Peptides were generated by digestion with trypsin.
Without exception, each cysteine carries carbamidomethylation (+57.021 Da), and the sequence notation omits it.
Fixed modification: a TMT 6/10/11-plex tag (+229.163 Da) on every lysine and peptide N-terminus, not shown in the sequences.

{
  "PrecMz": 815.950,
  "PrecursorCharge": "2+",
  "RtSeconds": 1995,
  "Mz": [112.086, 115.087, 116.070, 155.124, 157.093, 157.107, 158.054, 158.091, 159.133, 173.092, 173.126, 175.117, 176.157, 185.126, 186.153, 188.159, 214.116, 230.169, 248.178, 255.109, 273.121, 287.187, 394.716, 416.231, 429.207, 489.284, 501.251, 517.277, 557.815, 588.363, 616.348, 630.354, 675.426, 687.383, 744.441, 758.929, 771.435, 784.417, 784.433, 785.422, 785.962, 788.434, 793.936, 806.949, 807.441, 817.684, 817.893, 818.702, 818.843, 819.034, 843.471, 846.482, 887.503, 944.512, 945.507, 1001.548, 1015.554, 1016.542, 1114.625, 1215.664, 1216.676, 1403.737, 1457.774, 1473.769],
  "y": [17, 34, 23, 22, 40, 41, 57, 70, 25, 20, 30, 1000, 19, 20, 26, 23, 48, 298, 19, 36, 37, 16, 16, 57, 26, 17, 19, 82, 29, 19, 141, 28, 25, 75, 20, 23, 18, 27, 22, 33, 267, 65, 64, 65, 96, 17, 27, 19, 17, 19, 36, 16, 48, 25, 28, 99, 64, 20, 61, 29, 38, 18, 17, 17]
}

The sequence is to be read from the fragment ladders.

The neutral mass is 1629.885 Da for the 2+ precursor at m/z 815.950.

y ions in order from the C-terminus, measured from water plus a proton (19.018):
y1 175.117: +156.099 = R
y? 630.354: +455.237 = a gap of unknown composition
y? 843.471: +213.117 = a mass that would fit G + R, or N + V
y? 944.512: +101.041 = T
y? 1015.554: +71.042 = A
y? 1215.664: +200.110 = a mass that would fit L/I + S, or T + V
Whole peptide (MH+) minus the last y ion: 415.23 = a mass that would fit W, or A + D, or E + G, after taking off the terminal +229.16

The b series goes from the N-terminus, and its starting value is a proton (1.007):
b1 287.187: +286.180 = G with the terminal +229.16
b2 416.231: +129.044 = E
b3 517.277: +101.046 = T
b4 616.348: +99.071 = V
b5 687.383: +71.035 = A
b6 788.434: +101.051 = T
b7 887.503: +99.069 = V
b8 1001.548: +114.045 = N
b9 1114.625: +113.077 = L/I

Between the cleavages of b 1114.625 and y 175.117, by the precursor mass: 342.16 = a gap of unknown composition

Together the steps give GETVATVNL{342.16}R, with each open stretch written as its mass. L = Leu or Ile.

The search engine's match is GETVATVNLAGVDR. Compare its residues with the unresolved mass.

342.16: AGVD, 342.154 by calculation
Whole peptide: calculated 1629.889 Da, measured 1629.885.

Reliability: 99%
Peaks accounted for: [(175.12, "y1"), (630.35, "y6"), (843.47, "y8"), (944.51, "y9"), (1015.55, "y10"), (557.82, "y11(2+)"), (1215.66, "y12"), (287.19, "b1"), (416.23, "b2"), (517.28, "b3"), (616.35, "b4"), (687.38, "b5"), (788.43, "b6"), (887.50, "b7"), (1001.55, "b8"), (1114.63, "b9"), (157.11, "y1-18"), (158.09, "y1-17"), (273.12, "y2-17"), (429.21, "y4-17"), (489.28, "a3"), (806.95, "parent-18(2+)"), (807.44, "parent-17(2+)"), (173.09, "int. AT"), (185.13, "int. LA"), (214.12, "int. VN"), (112.09, "imm. R-17"), (230.17, "whole tag"), (1216.68, "y12+i")]